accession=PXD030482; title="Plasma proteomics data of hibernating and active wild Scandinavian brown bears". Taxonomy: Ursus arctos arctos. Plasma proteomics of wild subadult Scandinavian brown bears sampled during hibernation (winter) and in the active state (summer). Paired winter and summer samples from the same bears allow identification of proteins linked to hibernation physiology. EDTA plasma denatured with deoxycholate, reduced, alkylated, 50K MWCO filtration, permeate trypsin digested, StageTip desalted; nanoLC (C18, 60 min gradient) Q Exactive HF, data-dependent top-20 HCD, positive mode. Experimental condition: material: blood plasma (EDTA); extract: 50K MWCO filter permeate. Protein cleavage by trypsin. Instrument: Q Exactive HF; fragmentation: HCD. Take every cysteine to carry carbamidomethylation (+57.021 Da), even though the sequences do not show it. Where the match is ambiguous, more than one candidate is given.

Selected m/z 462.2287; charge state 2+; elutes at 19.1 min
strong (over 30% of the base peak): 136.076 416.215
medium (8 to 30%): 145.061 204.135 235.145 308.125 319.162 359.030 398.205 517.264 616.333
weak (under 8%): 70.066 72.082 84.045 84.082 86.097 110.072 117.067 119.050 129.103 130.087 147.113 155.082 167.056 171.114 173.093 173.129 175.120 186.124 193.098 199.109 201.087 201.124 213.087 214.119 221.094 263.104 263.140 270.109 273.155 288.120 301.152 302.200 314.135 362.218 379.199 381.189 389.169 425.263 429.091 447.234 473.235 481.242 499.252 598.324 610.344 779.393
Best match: SGYVTPN(+0.98)GK, very high
Mods: deamidation on N7; Calculated monoisotopic mass: 922.4396 Da; Bonds covered: 7 of 8; Stretches of unproven order: S1-G2
Assigned peaks: immonium P = 70.066, immonium V = 72.082, immonium K-17 = 84.082, a2 = 117.067, y1-18 = 129.103, y1-17 = 130.087, immonium Y = 136.076, b2 = 145.061, y1 = 147.113, TP-28 internal = 171.114, VT-28 internal = 173.129, y2-18 = 186.124, GY-28 internal = 193.098, TP internal = 199.109, VT internal = 201.124, y2 = 204.135, PN(+0.98) internal = 213.087, GY internal = 221.094, YV-28 internal = 235.145, YV internal = 263.140, PN(+0.98)G internal = 270.109, y3-18 = 301.152, b3 = 308.125, TPN(+0.98) internal = 314.135, y3 = 319.162, y4-18 = 398.205, y4 = 416.215, y5-18 = 499.252, y5 = 517.264, y6-18 = 598.324, y6 = 616.333, y7 = 779.393